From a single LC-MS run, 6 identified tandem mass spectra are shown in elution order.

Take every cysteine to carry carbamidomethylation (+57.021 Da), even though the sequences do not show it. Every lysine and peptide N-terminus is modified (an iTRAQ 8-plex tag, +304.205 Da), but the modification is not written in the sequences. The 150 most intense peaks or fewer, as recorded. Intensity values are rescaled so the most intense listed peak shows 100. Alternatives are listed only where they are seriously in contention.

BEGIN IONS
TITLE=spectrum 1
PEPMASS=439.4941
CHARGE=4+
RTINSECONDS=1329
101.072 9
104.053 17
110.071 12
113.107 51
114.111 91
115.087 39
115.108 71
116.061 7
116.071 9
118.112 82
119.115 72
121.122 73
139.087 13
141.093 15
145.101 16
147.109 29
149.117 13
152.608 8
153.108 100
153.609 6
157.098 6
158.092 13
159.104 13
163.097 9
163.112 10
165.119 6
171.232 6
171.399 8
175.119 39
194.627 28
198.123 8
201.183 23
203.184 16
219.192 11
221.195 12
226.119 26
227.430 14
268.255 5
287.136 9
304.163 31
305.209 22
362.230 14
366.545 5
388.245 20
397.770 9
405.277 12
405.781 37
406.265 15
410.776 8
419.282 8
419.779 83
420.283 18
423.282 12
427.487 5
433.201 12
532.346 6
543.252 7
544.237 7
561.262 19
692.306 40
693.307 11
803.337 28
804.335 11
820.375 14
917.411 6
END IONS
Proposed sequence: TKPQMQEER - confident, 99%
Fragment matches: 101.07 [Q immonium] | 104.05 [M immonium] | 113.11 [reporter] | 114.11 [reporter] | 115.11 [reporter] | 118.11 [reporter] | 119.12 [reporter] | 121.12 [reporter] | 158.09 [y1-NH3] | 175.12 [y1] | 287.14 [y2-NH3] | 304.16 [y2] | 406.27 [b1] | 410.78 [b2-H2O^2] | 419.78 [b2^2] | 420.28 [b2^2 13C] | 433.20 [y3] | 532.35 [b4^2] | 543.25 [y4-H2O] | 544.24 [y4-NH3] | 561.26 [y4] | 692.31 [y5] | 693.31 [y5 13C] | 803.34 [y6-NH3] | 804.34 [y6-NH3 13C] | 820.38 [y6] | 917.41 [y7]

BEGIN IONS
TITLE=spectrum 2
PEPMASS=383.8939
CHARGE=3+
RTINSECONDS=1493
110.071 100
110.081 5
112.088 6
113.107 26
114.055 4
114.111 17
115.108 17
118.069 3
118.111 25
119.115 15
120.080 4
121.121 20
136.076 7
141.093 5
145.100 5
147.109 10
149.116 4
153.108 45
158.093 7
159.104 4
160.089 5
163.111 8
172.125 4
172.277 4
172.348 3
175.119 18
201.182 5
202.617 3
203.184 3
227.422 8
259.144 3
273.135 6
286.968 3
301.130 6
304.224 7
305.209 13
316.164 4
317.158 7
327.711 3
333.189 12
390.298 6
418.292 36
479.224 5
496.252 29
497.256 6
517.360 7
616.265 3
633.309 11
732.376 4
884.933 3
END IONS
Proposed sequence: IVHYGTR - confident, 98%
Fragment matches: 110.07 [H immonium] | 112.09 [R-NH3 immonium] | 113.11 [reporter] | 114.11 [reporter] | 115.11 [reporter] | 118.11 [reporter] | 119.12 [reporter] | 121.12 [reporter] | 136.08 [Y immonium] | 158.09 [y1-NH3] | 175.12 [y1] | 259.14 [y2-NH3] | 273.14 [internal HY-CO] | 301.13 [internal HY] | 316.16 [y3-NH3] | 317.16 [y5^2] | 327.71 [b3^2] | 333.19 [y3] | 390.30 [a1] | 418.29 [b1] | 479.22 [y4-NH3] | 496.25 [y4] | 497.26 [y4 13C] | 517.36 [b2] | 633.31 [y5] | 732.38 [y6]

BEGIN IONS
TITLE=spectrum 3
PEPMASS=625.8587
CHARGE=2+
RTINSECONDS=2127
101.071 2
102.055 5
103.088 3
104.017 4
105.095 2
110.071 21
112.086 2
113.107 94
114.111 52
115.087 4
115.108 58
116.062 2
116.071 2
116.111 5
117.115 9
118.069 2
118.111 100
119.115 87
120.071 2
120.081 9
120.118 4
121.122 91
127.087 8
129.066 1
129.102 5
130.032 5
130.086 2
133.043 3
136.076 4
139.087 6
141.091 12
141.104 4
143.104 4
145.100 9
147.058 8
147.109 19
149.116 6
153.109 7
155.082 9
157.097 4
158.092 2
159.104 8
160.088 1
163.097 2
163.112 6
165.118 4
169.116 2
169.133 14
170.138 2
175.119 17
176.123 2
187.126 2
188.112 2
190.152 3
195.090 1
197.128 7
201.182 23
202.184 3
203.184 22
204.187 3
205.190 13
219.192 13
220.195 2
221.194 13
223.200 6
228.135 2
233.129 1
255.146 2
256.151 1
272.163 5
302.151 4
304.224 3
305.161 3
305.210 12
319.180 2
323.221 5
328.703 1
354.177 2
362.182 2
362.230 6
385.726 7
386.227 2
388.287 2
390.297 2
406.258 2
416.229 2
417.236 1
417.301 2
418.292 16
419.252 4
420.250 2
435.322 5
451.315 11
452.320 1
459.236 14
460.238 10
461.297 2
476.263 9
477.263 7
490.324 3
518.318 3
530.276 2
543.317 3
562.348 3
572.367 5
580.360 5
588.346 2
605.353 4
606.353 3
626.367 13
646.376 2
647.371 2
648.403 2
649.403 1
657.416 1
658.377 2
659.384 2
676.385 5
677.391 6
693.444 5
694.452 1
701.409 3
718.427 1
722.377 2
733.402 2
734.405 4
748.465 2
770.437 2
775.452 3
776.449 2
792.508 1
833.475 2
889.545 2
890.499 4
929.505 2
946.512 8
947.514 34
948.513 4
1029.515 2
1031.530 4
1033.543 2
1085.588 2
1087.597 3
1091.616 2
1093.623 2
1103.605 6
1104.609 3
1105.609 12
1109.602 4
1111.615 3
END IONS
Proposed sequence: GGVSAVPGFR - fairly confident, 90%
Fragment matches: 112.09 [R-NH3 immonium] | 113.11 [reporter] | 114.11 [reporter] | 115.11 [reporter] | 116.11 [reporter] | 117.12 [reporter] | 118.11 [reporter] | 119.12 [reporter] | 120.12 [reporter] | 121.12 [reporter] | 158.09 [y1-NH3] | 175.12 [y1] | 176.12 [y1 13C] | 305.16 [y2-NH3] | 305.21 [cleaved tag] | 362.18 [y3-NH3] | 362.23 [b1] | 419.25 [b2] | 459.24 [y4-NH3] | 476.26 [y4] | 490.32 [a3] | 518.32 [b3] | 605.35 [b4] | 606.35 [b4 13C] | 658.38 [b5-H2O] | 676.39 [b5] | 733.40 [y7] | 775.45 [b6] | 776.45 [b6 13C]

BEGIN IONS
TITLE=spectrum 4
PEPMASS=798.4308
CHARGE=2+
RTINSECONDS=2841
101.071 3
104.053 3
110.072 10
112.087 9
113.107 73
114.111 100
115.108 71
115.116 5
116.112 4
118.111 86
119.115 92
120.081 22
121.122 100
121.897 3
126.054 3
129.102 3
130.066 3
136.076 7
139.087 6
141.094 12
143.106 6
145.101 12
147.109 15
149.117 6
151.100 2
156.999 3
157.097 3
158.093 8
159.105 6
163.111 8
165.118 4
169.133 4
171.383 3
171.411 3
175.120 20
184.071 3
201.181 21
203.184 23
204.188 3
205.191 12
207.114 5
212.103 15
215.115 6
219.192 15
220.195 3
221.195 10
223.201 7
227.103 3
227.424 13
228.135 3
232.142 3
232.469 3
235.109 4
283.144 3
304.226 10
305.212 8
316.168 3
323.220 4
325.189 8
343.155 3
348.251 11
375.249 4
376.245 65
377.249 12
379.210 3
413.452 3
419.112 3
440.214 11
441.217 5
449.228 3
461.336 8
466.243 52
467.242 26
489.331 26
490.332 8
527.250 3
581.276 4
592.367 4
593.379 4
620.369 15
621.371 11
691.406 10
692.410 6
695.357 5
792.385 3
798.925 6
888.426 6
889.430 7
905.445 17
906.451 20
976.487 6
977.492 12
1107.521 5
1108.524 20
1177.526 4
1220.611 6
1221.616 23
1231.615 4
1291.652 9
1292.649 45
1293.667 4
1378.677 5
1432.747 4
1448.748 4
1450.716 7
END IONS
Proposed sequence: ALMAPNLDSFGR - confident, 99%
Fragment matches: 104.05 [M immonium] | 112.09 [R-NH3 immonium] | 113.11 [reporter] | 114.11 [reporter] | 115.11 [reporter] | 115.12 [reporter] | 116.11 [reporter] | 118.11 [reporter] | 119.12 [reporter] | 121.12 [reporter] | 158.09 [y1-NH3] | 175.12 [y1] | 215.12 [y2-NH3] | 232.14 [y2] | 305.21 [cleaved tag] | 316.17 [internal LMA] | 325.19 [internal PNL] | 348.25 [a1] | 376.25 [b1] | 377.25 [b1 13C] | 379.21 [y3] | 440.21 [internal PNLD] | 441.22 [internal PNLD 13C] | 461.34 [a2] | 466.24 [y4] | 467.24 [y4 13C] | 489.33 [b2] | 490.33 [b2 13C] | 527.25 [internal PNLDS] | 581.28 [y5] | 620.37 [b3] | 621.37 [b3 13C] | 691.41 [b4] | 692.41 [b4 13C] | 888.43 [y8-NH3] | 905.45 [y8] | 976.49 [y9] | 1107.52 [y10] | 1220.61 [y11]

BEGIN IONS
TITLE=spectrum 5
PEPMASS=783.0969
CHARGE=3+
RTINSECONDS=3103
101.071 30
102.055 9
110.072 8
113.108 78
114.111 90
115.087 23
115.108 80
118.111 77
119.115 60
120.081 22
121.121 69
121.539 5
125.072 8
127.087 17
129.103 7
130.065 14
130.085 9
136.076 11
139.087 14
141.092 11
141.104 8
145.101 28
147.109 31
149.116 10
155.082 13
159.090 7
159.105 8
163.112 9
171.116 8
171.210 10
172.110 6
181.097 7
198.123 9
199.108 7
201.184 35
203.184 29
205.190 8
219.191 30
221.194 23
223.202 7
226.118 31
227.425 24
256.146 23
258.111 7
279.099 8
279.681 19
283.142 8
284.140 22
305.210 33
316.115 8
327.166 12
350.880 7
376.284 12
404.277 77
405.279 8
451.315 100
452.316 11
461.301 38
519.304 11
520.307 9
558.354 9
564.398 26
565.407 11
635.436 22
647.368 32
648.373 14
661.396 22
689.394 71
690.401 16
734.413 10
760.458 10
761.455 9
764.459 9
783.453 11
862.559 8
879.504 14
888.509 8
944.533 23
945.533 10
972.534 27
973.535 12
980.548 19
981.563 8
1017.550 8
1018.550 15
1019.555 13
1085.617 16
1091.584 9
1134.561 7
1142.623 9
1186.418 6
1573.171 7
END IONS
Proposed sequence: VGPMPWLGPQTDEAIK - confident, 99%
Fragment matches: 101.07 [Q immonium] | 102.06 [E immonium] | 113.11 [reporter] | 114.11 [reporter] | 115.11 [reporter] | 118.11 [reporter] | 119.12 [reporter] | 121.12 [reporter] | 159.09 [W immonium] | 305.21 [cleaved tag] | 327.17 [internal PQT] | 376.28 [a1] | 404.28 [b1] | 405.28 [b1 13C] | 451.32 [y1] | 452.32 [y1 13C] | 461.30 [b2] | 558.35 [b3] | 564.40 [y2] | 635.44 [y3] | 661.40 [a4] | 689.39 [b4] | 690.40 [b4 13C] | 879.50 [y5] | 944.53 [a6] | 945.53 [a6 13C] | 972.53 [b6] | 973.54 [b6 13C] | 980.55 [y6] | 1085.62 [b7] | 1091.58 [y7-NH3] | 1142.62 [b8]

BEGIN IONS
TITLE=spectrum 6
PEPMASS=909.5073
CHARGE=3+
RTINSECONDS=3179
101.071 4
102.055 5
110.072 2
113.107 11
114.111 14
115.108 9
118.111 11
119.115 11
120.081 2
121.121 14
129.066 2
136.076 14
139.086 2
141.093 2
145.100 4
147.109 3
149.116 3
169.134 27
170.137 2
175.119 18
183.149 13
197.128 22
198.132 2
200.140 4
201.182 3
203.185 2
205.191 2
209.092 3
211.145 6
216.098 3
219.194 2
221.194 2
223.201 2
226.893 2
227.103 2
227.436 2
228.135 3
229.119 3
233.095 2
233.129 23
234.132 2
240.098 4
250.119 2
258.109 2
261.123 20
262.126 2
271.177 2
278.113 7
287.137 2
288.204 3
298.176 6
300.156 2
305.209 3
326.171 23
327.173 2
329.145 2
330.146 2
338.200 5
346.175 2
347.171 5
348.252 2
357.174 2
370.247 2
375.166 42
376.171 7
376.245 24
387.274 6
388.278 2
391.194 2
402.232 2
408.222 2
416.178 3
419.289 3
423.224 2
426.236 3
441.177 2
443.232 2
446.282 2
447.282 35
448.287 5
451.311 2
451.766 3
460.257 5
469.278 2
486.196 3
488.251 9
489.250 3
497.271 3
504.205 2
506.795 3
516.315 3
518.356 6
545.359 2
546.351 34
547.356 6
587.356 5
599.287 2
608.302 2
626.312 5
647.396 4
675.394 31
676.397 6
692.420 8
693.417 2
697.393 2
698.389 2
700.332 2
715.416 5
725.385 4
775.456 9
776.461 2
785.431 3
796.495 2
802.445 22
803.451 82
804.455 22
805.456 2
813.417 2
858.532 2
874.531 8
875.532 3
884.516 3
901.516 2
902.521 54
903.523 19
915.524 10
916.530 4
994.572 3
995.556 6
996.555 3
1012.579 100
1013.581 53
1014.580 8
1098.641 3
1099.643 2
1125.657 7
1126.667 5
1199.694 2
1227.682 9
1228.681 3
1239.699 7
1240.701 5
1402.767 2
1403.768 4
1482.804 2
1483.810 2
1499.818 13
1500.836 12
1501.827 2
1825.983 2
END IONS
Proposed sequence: AAVEQVPVEPYNIPLSQAEVIR - confident, 99%
Fragment matches: 101.07 [Q immonium] | 102.06 [E immonium] | 113.11 [reporter] | 114.11 [reporter] | 115.11 [reporter] | 118.11 [reporter] | 119.12 [reporter] | 121.12 [reporter] | 136.08 [Y immonium] | 169.13 [internal VP-CO] | 170.14 [internal VP-CO 13C] | 175.12 [y1] | 183.15 [internal IP-CO] | 197.13 [internal VP] | 198.13 [internal VP 13C] | 200.14 [internal QV-CO] | 209.09 [internal EP-H2O] | 211.15 [internal IP] | 216.10 [internal SQ] | 227.10 [internal EP] | 228.14 [internal QV] | 229.12 [internal VE] | 233.13 [internal PY-CO] | 234.13 [internal PY-CO 13C] | 240.10 [internal EQ-H2O] | 250.12 [internal YN-CO] | 258.11 [internal EQ] | 261.12 [internal PY] | 262.13 [internal PY 13C] | 271.18 [y2-NH3] | 278.11 [internal YN] | 287.14 [internal SQA] | 288.20 [y2] | 298.18 [internal PLS] | 300.16 [internal AVE] | 305.21 [cleaved tag] | 326.17 [internal PVE] | 327.17 [internal PVE 13C] | 329.15 [internal QAE] | 348.25 [a1] | 357.17 [internal VEQ] | 370.25 [y3-NH3] | 375.17 [internal PYN] | 376.17 [internal PYN 13C] | 376.25 [b1] | 387.27 [y3] | 388.28 [y3 13C] | 391.19 [internal YNI] | 416.18 [internal SQAE] | 419.29 [a2] | 423.22 [internal PVEP] | 426.24 [internal PLSQ] | 447.28 [b2] | 448.29 [b2 13C] | 488.25 [internal PYNI] | 489.25 [internal PYNI 13C] | 497.27 [internal PLSQA] | 504.21 [internal EPYN] | 506.80 [y9^2] | 516.32 [y4] | 518.36 [a3] | 546.35 [b3] | 547.36 [b3 13C] | 587.36 [y5] | 626.31 [internal PLSQAE] | 675.39 [b4] | 676.40 [b4 13C] | 697.39 [y6-H2O] | 698.39 [y6-NH3] | 700.33 [internal PVEPYN] | 715.42 [y6] | 775.46 [a5] | 776.46 [a5 13C] | 785.43 [b5-H2O] | 802.45 [y7] | 803.45 [b5] | 804.46 [b5 13C] | 805.46 [b5 13C2] | 874.53 [a6] | 875.53 [a6 13C] | 884.52 [b6-H2O] | 902.52 [b6] | 903.52 [b6 13C] | 915.52 [y8] | 916.53 [y8 13C] | 994.57 [y9-H2O] | 995.56 [y9-NH3] | 996.56 [y9-NH3 13C] | 1012.58 [y9] | 1013.58 [y9 13C] | 1014.58 [y9 13C2] | 1098.64 [b8] | 1099.64 [b8 13C] | 1125.66 [y10] | 1126.67 [y10 13C] | 1199.69 [a9] | 1227.68 [b9] | 1228.68 [b9 13C] | 1239.70 [y11] | 1240.70 [y11 13C] | 1402.77 [y12] | 1482.80 [y13-NH3] | 1483.81 [y13-NH3 13C] | 1499.82 [y13]

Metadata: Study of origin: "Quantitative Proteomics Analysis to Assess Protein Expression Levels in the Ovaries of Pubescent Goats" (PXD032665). The sample derives from Capra hircus. Ovarian proteins extracted, trypsin digested, iTRAQ labelled and pooled; Easy-nLC 1200 C18 nano-LC (60 min gradient) coupled to Orbitrap Exploris 480, nano-ESI positive, data-dependent acquisition with HCD. Sample conditions: strain: Anhui white goat; material: ovary; itraq mix: prepubertal and pubertal ovaries. For digestion, trypsin was used.